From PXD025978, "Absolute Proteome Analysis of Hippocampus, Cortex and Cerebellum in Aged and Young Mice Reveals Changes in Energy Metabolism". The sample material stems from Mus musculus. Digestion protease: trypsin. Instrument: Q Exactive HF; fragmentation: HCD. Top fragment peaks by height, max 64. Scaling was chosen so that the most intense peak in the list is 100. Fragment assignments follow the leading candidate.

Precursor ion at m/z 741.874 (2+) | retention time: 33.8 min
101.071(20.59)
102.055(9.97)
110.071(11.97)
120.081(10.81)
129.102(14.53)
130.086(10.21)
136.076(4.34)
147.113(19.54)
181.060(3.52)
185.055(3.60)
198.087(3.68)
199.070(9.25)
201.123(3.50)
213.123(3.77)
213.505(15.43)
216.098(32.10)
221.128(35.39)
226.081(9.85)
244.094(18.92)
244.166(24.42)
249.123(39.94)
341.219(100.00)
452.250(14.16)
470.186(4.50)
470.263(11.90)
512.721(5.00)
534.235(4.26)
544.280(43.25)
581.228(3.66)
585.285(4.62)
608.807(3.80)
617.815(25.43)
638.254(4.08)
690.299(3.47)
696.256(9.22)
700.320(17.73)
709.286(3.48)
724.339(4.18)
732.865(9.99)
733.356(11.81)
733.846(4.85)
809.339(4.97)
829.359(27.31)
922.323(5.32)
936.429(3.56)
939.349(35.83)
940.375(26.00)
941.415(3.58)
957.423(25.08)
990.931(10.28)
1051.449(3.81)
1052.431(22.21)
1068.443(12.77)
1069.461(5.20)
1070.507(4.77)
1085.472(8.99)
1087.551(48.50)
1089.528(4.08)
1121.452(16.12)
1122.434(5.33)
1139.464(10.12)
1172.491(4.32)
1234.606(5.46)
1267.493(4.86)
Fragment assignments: y1 +K = 147.113 | y9 = 1087.551 | y9(2+) = 544.280 | y10 +F = 1234.606 | y10(2+) = 617.815 | b2 +TF = 249.123 | y1-H2O = 129.102 | y1-NH3 = 130.086 | y10-H2O(2+) = 608.807 | a2 = 221.128 | p-H2O(2+) = 732.865 | p-NH3(2+) = 733.356 | immonium Q = 101.071 | immonium E = 102.055 | immonium F = 120.081
Best hit: TFFPQQRSQSEK
Estimated confidence: fairly confident, 90%
Modified residues: none; Theoretical neutral mass: 1481.7263 Da; Intensity explained: 35%; Organism: Mus musculus